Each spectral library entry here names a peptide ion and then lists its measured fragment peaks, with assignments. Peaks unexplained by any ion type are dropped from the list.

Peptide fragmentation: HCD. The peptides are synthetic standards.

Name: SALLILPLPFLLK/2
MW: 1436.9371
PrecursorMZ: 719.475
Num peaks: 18
120.08 10 immonium F
129.10 17 y1-H2O+
130.09 10 y1-NH3+
147.11 27 y1+
272.16 47 b3+
357.25 8 a4+
367.24 11 b4-H2O+
385.24 41 b4+
470.33 9 a5+
480.32 12 b5-H2O+
498.33 32 b5+
593.40 8 b6-H2O+
611.41 11 b6+
617.41 21 y5+
827.54 100 y7+
940.62 67 y8+
1053.71 41 y9+
1166.80 7 y10+
Confidence in the match: very strong

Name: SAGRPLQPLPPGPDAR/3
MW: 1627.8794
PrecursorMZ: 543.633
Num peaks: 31
131.08 1 a2+
159.08 2 b2+
183.15 9 int. PL-CO
211.14 3 int. PL
246.16 6 y2+
306.66 3 y6++
339.20 1 int. PLQ
346.69 2 b7-H2O++
347.19 2 b7-NH3++
355.18 55 y7++
355.70 16 b7++
372.20 1 b4+
395.22 2 b8-H2O++
395.71 3 b8-NH3++
404.23 49 b8++
451.76 3 b9-H2O++
460.77 23 b9++
464.21 4 int. PPGPD
495.30 1 int. RPLQ
509.29 3 b10++
515.26 2 y5+
582.33 2 b6+
612.31 13 y6+
691.35 3 y7-H2O+
709.36 100 y7+
710.40 34 b7+
735.91 2 y14++
736.41 2 y14++ iso1
892.53 2 a9+
919.50 5 y9+
920.53 25 b9+
Confidence in the match: very strong

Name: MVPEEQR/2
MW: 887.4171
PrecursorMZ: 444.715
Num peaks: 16
104.05 9 immonium M
175.12 6 y1+
199.11 11 int. PE-CO
203.12 79 a2+
227.10 7 int. PE
231.12 10 b2+
286.15 3 y2-NH3+
303.18 16 y2+
320.66 4 y5-H2O++
321.15 3 y5-NH3++
329.66 74 y5++
432.22 25 y3+
561.26 33 y4+
641.29 9 y5-NH3+
658.31 100 y5+
757.39 2 y6+
Confidence in the match: very strong

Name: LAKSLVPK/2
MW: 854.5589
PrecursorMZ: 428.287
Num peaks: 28
129.10 40 y1-H2O+
130.09 2 y1-NH3+
147.11 11 y1+
157.13 23 a2+
185.13 30 b2+
200.14 5 int. AK
226.15 19 y2-H2O+
244.17 100 y2+
300.19 2 int. SLV
313.22 4 b3+
327.71 6 y6-NH3++
336.23 65 y6++
343.23 7 y3+
355.24 3 b7++
362.74 2 y7-H2O++
371.75 40 y7++
400.26 5 b4+
419.28 7 parent-H2O++
456.32 4 y4+
495.33 3 b5-H2O+
513.34 7 b5+
543.35 36 y5+
584.41 7 a6+
594.40 7 b6-H2O+
612.41 72 b6+
671.44 64 y6+
709.46 6 b7+
742.48 32 y7+
Confidence in the match: very strong

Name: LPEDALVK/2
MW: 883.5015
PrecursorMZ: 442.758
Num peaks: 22
129.10 4 y1-H2O+
130.09 3 y1-NH3+
147.11 7 y1+
183.15 5 a2+
199.11 2 int. PE-CO
211.14 3 b2+
227.10 2 int. PE
246.18 3 y2+
342.13 3 int. PED
377.21 1 y7-H2O++
386.22 100 y7++
413.17 2 int. PEDA
429.20 1 int. EDAL
430.30 3 y4+
498.26 2 a5+
526.25 6 b5+
545.33 5 y5+
625.32 4 int. PEDALV
639.33 1 b6+
656.36 1 y6-H2O+
674.37 14 y6+
771.42 29 y7+
Confidence in the match: very strong